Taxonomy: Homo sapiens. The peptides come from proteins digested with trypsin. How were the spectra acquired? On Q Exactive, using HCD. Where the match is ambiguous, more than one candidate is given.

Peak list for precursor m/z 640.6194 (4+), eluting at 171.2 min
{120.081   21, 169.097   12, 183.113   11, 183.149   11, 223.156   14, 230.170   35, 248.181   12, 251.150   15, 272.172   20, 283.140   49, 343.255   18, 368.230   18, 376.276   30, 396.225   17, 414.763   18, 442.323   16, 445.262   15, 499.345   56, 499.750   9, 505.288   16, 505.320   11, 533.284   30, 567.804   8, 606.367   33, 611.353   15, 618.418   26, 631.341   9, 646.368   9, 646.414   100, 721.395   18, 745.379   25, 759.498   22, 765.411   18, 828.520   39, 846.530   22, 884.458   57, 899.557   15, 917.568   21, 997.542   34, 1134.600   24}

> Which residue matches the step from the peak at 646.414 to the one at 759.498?
Gap of 113.084 observed, consistent with residue mass 113.084 for leucine or isoleucine (L/I).

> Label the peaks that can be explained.
- 376.28: y1 +K(tmt)
- 505.32: y2 +E
- 606.37: y3 +T
- 721.40: y4 +D
- 884.46: y5 +Y
- 997.54: y6 +I
- 1134.60: y7 +H
- 567.80: y7^2
- 765.41: y11^2
- 343.26: b1 +(tmt)-L
- 442.32: b2 +V
- 499.35: b3 +G
- 646.41: b4 +F
- 759.50: b5 +I
- 846.53: b6 +S
- 917.57: b7 +A
- 828.52: b6-18
- 899.56: b7-18
- 618.42: a4
- 169.10: internal PA
- 223.16: internal IH-28
- 251.15: internal IH
- 283.14: internal PAN
- 396.23: internal IPAN
- 533.28: internal PANIH
- 646.37: internal PANIHI
- 120.08: F immonium
- 230.17: tag ion

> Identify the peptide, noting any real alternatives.
(tmt)-LVGFISAIPANIHIYDTEK(tmt)
Match confidence: 99%
Not ruled out: none

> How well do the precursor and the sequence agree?
theoretical_mz=640.6201; error=-1.1 ppm.